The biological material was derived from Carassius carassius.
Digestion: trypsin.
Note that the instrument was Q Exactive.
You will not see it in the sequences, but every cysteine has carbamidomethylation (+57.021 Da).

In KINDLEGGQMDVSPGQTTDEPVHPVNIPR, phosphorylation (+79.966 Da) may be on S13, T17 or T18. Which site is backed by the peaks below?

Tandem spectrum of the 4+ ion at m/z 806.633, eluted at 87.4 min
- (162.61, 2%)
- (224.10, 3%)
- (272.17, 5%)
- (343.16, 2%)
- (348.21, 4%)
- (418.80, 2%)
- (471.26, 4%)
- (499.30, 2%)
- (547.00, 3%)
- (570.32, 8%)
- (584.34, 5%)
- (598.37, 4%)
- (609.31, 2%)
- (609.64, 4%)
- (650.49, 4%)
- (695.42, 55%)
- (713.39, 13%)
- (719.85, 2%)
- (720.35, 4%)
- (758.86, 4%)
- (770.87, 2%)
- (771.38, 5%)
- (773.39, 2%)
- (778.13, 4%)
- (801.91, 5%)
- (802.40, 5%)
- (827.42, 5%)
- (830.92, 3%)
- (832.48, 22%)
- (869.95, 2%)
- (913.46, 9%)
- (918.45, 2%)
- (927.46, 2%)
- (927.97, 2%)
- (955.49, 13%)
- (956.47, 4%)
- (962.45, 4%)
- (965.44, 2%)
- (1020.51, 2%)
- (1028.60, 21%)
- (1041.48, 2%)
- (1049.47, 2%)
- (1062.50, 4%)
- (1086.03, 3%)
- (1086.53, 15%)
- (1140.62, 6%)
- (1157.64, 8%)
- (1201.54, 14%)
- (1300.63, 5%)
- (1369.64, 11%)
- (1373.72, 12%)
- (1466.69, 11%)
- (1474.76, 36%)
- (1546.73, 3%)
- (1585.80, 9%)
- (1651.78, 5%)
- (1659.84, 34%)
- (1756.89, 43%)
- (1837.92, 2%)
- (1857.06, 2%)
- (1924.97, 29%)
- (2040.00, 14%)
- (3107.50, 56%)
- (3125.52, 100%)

Site assignment: S13 (KINDLEGGQMDVS[Phospho]PGQTTDEPVHPVNIPR). Agreement with y(13) at 1474.76, y(15) at 1659.84 and y(16) at 1756.89 is found for S13 but not for T17. S13 accounts for y(13) at 1474.76, y(15) at 1659.84 and y(16) at 1756.89, which T18 cannot do.

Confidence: almost certain
Annotated peaks: 272.17 = y(2), 343.16 = int(IND), 348.21 = y(6)++, 471.26 = b(4), 499.30 = y(4), 570.32 = y(10)-H2O++, 584.34 = b(5), 598.37 = y(5), 695.42 = y(6), 713.39 = b(6), 801.91 = y(14)++, 827.42 = b(8), 832.48 = y(7), 869.95 = y(16)-H2O++, 913.46 = y(17)-H3PO4++, 955.49 = b(9), 962.45 = y(17)++, 1020.51 = y(19)-H3PO4++, 1028.60 = y(9), 1049.47 = b(20)-H3PO4++, 1086.03 = y(20)-H3PO4++, 1086.53 = b(10), 1140.62 = y(10)-NH3, 1157.64 = y(10), 1201.54 = b(11), 1300.63 = b(12), 1369.64 = b(13)-H3PO4, 1373.72 = y(12), 1466.69 = b(14)-H3PO4, 1474.76 = y(13), 1585.80 = y(14)-NH3, 1651.78 = b(16)-H3PO4, 1659.84 = y(15), 1756.89 = y(16), 1924.97 = y(18)-H3PO4, 2040.00 = y(19)-H3PO4